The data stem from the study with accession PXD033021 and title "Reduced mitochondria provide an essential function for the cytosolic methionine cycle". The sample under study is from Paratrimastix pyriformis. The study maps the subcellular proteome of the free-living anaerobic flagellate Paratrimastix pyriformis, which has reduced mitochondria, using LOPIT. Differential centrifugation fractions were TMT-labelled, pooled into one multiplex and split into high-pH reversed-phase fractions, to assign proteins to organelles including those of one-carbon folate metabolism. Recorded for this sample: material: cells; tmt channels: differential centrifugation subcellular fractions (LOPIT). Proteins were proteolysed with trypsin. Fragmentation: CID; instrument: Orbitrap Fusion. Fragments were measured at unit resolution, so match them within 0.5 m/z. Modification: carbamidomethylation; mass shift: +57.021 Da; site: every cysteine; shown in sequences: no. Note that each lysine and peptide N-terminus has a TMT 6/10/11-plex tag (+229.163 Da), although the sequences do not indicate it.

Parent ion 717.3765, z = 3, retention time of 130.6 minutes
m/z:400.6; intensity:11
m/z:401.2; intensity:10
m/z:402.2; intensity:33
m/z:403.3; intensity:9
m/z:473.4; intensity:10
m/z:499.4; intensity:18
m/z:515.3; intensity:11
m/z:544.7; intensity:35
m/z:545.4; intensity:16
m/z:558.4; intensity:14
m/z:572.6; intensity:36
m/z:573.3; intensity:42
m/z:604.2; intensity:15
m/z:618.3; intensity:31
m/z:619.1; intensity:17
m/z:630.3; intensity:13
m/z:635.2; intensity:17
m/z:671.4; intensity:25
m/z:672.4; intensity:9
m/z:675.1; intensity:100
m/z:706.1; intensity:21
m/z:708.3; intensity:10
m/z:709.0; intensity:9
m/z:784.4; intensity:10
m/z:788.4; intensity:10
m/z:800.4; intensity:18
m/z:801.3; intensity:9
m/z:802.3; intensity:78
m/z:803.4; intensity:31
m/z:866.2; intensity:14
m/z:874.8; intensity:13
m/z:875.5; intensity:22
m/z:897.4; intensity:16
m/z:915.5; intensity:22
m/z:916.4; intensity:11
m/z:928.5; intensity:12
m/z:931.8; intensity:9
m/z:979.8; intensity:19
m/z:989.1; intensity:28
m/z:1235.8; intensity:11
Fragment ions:
402.2  y3
515.3  y4
630.3  y5
802.3  y7
915.5  y8
558.4  b4
671.4  b5
800.4  b6
928.5  b7
544.7  b8++
1235.8  b9
618.3  b9++
675.1  b10++
874.8  b14++
931.8  b15++
784.4  y7-H2O
403.3  y3 isotope
672.4  b5 isotope
801.3  b6 isotope
803.4  y7 isotope
916.4  y8 isotope
Match: GSLALEQCFLN[Deamidated]GDINIR (85%)
Modifications: deamidation on N11 | Molecular formula: C90[13C]4H153N24[15N]O30S | Calculated mass: 2149.1040 Da | Mass error: +1.7 ppm | Bonds covered: 11 of 16 | Protein match: Nucleolar protein 9 (PAPYR_1844, A0ABQ8URE1) | Protein positions: 619-635 | Organism: Paratrimastix pyriformis